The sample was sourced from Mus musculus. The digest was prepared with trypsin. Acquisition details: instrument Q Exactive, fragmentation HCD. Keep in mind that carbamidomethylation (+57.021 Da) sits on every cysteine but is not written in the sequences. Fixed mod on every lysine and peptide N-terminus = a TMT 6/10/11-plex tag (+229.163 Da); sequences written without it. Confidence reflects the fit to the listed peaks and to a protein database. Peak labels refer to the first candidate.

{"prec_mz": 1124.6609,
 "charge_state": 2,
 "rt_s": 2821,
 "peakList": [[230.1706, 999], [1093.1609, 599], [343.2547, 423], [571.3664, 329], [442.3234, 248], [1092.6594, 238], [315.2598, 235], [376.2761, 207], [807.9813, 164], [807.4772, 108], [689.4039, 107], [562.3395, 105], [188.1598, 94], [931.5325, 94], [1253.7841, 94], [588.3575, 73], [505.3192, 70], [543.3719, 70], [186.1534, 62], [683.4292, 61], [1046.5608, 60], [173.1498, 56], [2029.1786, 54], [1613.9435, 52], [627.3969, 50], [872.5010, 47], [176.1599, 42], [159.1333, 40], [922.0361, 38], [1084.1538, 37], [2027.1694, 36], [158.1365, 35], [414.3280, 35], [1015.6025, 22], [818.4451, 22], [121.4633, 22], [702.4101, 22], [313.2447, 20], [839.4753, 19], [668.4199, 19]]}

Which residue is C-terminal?
Lysine [K].

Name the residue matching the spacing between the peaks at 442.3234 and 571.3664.
The separation is 129.0430, consistent with glutamate (E) at residue mass 129.0426.

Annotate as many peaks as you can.
376.2761  y1
505.3192  y2
839.4753  y10²⁺
343.2547  b1
442.3234  b2
571.3664  b3
668.4199  b4
1253.7841  b7
627.3969  b7²⁺
872.5010  b11²⁺
588.3575  y3-CH4SO
689.4039  y4-CH4SO
818.4451  y5-CH4SO
931.5325  y6-CH4SO
1046.5608  y7-CH4SO
1613.9435  y10-CH4SO
807.4772  y10-CH4SO²⁺
315.2598  a1
414.3280  a2
543.3719  a3
1092.6594  precursor-CH4SO²⁺
683.4292  int PLKD
230.1706  cleaved tag
807.9813  y10-CH4SO²⁺+i
1093.1609  precursor-CH4SO²⁺+i

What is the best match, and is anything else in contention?
1) IVEPLKDIETM(ox)EK | 0.99

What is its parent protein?
Titin (Ttn, A2ASS6), residues 14525 to 14537.